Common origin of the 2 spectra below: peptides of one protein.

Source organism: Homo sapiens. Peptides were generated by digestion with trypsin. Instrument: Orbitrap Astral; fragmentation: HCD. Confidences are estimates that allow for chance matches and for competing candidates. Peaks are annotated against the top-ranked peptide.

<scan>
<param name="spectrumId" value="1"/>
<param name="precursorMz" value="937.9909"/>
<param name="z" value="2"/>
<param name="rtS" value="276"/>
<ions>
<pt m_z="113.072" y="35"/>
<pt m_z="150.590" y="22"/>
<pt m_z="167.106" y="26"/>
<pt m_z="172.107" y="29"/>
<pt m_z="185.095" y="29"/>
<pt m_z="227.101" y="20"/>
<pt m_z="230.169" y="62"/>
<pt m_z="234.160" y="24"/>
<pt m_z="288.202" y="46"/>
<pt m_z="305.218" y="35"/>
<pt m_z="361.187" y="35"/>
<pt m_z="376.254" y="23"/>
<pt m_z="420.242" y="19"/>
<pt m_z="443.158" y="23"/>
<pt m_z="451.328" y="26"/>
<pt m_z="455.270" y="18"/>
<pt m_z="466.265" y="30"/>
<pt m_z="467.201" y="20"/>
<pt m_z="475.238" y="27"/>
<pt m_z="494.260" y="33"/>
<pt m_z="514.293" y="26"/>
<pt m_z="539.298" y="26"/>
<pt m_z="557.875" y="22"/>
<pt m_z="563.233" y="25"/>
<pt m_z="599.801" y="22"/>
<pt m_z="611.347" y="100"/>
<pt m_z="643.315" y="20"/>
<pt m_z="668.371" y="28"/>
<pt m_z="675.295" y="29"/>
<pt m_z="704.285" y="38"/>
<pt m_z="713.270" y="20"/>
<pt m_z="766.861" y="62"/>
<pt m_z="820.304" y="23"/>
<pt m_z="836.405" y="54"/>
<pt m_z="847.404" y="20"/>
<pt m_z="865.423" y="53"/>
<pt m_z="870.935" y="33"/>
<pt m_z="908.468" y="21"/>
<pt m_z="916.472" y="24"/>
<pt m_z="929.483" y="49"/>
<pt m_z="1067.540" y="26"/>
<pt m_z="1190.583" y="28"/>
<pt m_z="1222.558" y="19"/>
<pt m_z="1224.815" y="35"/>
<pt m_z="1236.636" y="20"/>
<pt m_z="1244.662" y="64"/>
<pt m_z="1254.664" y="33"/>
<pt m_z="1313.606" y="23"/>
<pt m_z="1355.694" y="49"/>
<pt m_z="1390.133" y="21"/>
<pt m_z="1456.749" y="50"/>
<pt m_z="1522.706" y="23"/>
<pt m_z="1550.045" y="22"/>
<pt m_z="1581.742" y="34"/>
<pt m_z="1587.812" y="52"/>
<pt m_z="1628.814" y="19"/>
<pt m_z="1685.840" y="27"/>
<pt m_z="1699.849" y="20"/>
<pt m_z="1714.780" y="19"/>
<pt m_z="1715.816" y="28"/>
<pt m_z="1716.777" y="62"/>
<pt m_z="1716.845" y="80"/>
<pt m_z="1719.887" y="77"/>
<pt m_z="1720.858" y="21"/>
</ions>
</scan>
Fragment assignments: 288.202 -> y2 | 514.293 -> y4 | 611.347 -> y5 | 668.371 -> y6 | 455.270 -> y8^2+ | 420.242 -> b1 | 865.423 -> b6 | 1587.812 -> b13 | 1236.636 -> y12-NH3 | 847.404 -> b6-H2O | 1190.583 -> b9-NH3 | 929.483 -> precursor-NH3^2+
What it could be:
- [+304.2071]-DTTEGGTQIGPPEIR, 0.99

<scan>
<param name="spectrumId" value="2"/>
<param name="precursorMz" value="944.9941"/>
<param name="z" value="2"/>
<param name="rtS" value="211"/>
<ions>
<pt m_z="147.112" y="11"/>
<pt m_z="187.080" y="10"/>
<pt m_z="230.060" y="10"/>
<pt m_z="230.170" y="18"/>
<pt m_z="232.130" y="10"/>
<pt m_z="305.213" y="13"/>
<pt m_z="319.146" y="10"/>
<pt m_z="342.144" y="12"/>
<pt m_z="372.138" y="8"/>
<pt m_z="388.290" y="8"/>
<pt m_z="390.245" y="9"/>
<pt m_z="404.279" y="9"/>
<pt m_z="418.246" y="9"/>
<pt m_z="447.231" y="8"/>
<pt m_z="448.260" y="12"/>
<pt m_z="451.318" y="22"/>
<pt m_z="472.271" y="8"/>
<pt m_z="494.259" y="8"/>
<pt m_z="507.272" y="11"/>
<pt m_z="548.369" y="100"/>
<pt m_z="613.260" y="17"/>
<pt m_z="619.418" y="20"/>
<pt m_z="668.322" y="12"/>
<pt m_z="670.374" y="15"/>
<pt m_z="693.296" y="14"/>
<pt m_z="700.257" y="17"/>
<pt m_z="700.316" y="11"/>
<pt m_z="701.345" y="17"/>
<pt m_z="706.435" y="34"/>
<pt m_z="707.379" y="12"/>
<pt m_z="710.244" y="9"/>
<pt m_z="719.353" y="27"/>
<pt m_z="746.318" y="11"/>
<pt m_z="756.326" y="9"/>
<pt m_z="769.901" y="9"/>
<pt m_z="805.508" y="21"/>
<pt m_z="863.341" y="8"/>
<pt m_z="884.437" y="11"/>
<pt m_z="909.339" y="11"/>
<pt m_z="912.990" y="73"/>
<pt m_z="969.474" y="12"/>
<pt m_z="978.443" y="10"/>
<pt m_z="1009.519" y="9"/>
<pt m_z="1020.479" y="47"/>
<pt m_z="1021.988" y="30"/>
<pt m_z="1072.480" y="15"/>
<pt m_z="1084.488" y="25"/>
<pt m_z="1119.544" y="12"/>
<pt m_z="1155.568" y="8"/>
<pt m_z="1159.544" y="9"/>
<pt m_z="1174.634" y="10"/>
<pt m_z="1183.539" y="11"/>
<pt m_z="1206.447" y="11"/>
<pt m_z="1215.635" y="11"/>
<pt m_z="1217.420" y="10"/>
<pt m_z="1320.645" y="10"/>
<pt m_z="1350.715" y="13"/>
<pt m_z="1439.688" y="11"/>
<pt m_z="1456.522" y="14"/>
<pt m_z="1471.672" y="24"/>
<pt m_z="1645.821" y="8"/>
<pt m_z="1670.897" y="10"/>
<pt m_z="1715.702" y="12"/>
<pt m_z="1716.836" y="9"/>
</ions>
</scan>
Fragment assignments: 451.318 -> y1 | 548.369 -> y2 | 619.418 -> y3 | 706.435 -> y4 | 805.508 -> y5 | 1350.715 -> y10 | 668.322 -> b3 | 1084.488 -> b7 | 1183.539 -> b8 | 719.353 -> b4-CH4SO | 1020.479 -> b7-CH4SO | 1119.544 -> b8-CH4SO | 912.990 -> precursor-CH4SO^2+ | 305.213 -> cleaved tag
What it could be:
- [+304.2071]-SM[+15.9949]EDSVDVSAPK[+304.2071], 0.99

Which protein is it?
Protein AHNAK2 (AHNAK2, Q8IVF2).